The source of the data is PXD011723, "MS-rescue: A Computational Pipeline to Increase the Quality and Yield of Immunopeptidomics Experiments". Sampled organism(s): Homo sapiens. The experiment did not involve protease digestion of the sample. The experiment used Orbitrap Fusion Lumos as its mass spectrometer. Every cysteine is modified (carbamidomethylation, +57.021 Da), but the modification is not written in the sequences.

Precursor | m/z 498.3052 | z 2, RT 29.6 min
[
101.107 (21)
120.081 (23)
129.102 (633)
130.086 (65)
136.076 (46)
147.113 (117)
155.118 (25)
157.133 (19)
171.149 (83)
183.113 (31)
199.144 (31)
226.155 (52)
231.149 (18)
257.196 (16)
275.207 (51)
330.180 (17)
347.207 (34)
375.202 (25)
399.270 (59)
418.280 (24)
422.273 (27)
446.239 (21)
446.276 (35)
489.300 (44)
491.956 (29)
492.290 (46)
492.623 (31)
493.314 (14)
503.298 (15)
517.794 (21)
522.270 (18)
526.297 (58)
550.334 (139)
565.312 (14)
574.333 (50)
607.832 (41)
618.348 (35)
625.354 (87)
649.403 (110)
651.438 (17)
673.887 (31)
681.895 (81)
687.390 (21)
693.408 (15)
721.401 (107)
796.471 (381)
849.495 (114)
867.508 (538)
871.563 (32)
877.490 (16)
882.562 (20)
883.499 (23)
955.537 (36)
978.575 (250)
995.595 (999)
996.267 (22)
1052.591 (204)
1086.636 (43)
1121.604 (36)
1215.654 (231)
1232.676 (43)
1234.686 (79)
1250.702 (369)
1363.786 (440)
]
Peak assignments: 147.113 -> y1 +K; 275.207 -> y2 +K; 422.273 -> y3 +F; 493.314 -> y4 +A; 550.334 -> y5 +G; 649.403 -> y6 +V; 796.471 -> y7 +F; 867.508 -> y8 +A; 347.207 -> b3 +KAF; 446.276 -> b4 +V; 503.298 -> b5 +G; 574.333 -> b6 +A; 721.401 -> b7 +F; 849.495 -> b8 +K; 129.102 -> y1-H2O; 130.086 -> y1-NH3; 257.196 -> y2-H2O; 183.113 -> b2-NH3; 330.180 -> b3-NH3; 101.107 -> a1; 418.280 -> a4; 693.408 -> a7; 489.300 -> p-H2O++; 375.202 -> internal AFVG; 120.081 -> imm F
Candidate: KAFVGAFKK - 0.99
Mass error: -0.5 ppm
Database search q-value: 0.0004
Taxon: Homo sapiens
Order not shown by the fragments: none